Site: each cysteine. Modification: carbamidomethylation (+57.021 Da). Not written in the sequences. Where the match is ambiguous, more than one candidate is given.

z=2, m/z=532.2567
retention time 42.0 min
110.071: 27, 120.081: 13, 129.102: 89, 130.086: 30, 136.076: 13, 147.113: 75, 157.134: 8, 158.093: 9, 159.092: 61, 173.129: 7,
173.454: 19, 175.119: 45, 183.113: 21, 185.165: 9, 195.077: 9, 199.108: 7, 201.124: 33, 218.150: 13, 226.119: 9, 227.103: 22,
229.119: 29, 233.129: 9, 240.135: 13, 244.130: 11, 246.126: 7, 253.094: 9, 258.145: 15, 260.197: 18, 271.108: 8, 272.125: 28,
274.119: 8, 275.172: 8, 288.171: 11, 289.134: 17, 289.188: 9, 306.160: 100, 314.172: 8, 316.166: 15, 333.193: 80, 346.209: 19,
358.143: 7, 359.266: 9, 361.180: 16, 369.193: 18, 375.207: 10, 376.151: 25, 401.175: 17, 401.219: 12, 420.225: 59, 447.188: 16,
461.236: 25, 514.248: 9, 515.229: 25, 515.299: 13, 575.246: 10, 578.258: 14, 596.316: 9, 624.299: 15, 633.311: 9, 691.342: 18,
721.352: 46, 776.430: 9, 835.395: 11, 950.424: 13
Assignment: LDNPYDAQK - 99%
Chemical formula: C46H70N12O17 | Precursor mass error: +0.6 ppm | Intensity explained: 36% | Cleavages seen: 8 of 8 | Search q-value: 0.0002 | Protein: Lipoprotein releasing system, transmembrane protein, LolC/E family (lolE, D5RAJ0) | Location: 212-220 | Order taken from the database: none
Peak labels: 129.102: y1-H2O; 130.086: y1-NH3; 136.076: immonium Y; 147.113: y1; 201.124: a2; 229.119: b2; 258.145: y2-NH3; 275.172: y2; 346.209: y3; 361.180: y6++; 376.151: PYD internal; 447.188: PYDA internal; 461.236: y4; 575.246: PYDAQ internal; 624.299: y5; 721.352: y6; 835.395: y7; 950.424: y8

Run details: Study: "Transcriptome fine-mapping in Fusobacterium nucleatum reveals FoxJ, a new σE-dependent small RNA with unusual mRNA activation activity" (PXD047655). Source species: Fusobacterium nucleatum subsp. nucleatum ATCC 23726. Recorded for this sample: strain: ATCC 23726; material: cells; genome: NZ_CP028109.1. Enzyme: trypsin. Mass spectrometer: Orbitrap Fusion. Fragmentation method: HCD.